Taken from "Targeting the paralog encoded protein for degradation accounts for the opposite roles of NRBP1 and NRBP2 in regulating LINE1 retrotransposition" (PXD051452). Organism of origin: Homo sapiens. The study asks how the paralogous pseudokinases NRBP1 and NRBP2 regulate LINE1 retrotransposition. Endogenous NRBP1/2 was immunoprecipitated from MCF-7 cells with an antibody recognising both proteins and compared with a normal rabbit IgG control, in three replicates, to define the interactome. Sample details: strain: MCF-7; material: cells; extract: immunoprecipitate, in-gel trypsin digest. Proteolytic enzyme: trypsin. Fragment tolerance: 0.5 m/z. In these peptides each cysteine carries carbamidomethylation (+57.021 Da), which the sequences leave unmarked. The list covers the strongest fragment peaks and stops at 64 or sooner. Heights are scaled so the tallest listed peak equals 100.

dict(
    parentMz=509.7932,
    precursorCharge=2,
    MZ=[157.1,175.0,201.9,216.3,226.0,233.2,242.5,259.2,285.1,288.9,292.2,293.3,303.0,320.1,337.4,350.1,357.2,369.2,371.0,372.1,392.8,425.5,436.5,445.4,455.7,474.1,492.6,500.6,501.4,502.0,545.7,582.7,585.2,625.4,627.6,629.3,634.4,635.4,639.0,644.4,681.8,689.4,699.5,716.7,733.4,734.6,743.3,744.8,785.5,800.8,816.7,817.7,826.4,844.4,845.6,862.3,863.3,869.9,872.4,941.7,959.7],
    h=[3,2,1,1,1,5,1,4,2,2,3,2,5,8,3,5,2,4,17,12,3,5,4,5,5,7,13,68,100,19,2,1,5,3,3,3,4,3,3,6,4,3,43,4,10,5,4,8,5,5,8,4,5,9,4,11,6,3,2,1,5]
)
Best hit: RYPQVVTR
Assignment confidence: secure, 98%
Modifications: none; Elemental formula: C45H75N15O12; Theoretical neutral mass: 1017.5720 Da; Precursor error: -0.1 ppm; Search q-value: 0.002; Measured neutral mass: 1017.572 Da
Fragment assignments: 500.6 -> precursor-H2O^2, 699.5 -> y6, 862.3 -> y7, 844.4 -> b7, 320.1 -> b2, 474.1 -> y4, 863.3 -> y7+i, 644.4 -> b5, 585.2 -> y5-NH3, 826.4 -> b7-H2O, 303.0 -> b2-NH3, 845.6 -> b7+i, 743.3 -> b6, 292.2 -> a2, 157.1 -> y1-H2O, 175.0 -> y1, 357.2 -> y3-H2O